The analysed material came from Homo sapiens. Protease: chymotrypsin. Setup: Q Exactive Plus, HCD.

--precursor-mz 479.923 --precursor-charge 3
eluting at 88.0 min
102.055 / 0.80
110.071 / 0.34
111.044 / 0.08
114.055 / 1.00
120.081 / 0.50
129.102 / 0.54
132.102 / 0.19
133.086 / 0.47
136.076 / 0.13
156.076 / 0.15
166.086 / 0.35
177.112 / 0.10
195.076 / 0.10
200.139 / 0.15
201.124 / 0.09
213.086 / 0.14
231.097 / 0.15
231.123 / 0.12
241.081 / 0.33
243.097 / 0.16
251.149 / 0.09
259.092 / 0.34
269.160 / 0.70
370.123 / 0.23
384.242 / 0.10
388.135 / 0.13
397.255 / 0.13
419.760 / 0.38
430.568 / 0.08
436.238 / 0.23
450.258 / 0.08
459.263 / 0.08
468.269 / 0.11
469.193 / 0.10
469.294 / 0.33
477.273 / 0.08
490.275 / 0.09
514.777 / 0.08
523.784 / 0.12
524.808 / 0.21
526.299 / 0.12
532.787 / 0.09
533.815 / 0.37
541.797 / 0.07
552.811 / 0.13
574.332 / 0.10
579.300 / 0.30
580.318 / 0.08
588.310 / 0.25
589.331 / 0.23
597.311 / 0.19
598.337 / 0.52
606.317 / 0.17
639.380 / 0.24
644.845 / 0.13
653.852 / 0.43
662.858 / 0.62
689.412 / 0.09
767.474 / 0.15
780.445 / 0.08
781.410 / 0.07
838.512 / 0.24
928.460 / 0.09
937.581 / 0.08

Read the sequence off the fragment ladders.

The uncharged mass of the precursor at m/z 479.923 (3+) is 1436.747 Da.

The y ladder begins at 19.018 (water plus a proton) and is read from the C-terminus:
y1 132.102: +113.084 = L/I
y2 269.160: +137.058 = H
y3 397.255: +128.095 = K
y4 526.299: +129.044 = E
y5 639.380: +113.081 = L/I
y6 767.474: +128.094 = K
y7 838.512: +71.038 = A
y8 937.581: +99.069 = V
Last y ion to whole peptide (MH+): 500.17 = a stretch that the mass alone does not identify

b ladder, starting at 1.007 for a proton, read from the N-terminus:
b1 114.055: +113.048 = A with the terminal +42.01
b2 243.097: +129.042 = E

Between the cleavages of b 243.097 and y 937.581, by the precursor mass: 258.08 = a mass that would fit E + E

The steps fix [+42.0106]-AE[258.08]VAKLEKHL, where a mass stands for residues that they leave open. Each L may be isoleucine.

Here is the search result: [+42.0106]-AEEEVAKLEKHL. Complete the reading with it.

258.08 = EE (calculated 258.085)
Whole peptide: calculated 1436.751 Da, measured 1436.747.

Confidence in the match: secure, 99%
Peak assignments:
m/z 102.06: imm. E
m/z 110.07: imm. H
m/z 114.06: b1
m/z 132.10: y1
m/z 200.14: int. AK
m/z 231.10: int. EE-CO
m/z 241.08: int. EE-H2O
m/z 243.10: b2
m/z 251.15: y2-H2O
m/z 259.09: int. EE
m/z 269.16: y2
m/z 370.12: int. EEE-H2O
m/z 384.24: y6 2+
m/z 388.14: int. EEE
m/z 397.26: y3
m/z 419.76: y7 2+
m/z 469.29: y8 2+
m/z 524.81: y9-H2O 2+
m/z 526.30: y4
m/z 533.82: y9 2+
m/z 589.33: y10-H2O 2+
m/z 598.34: y10 2+
m/z 639.38: y5
m/z 653.85: y11-H2O 2+
m/z 662.86: y11 2+
m/z 767.47: y6
m/z 838.51: y7
m/z 937.58: y8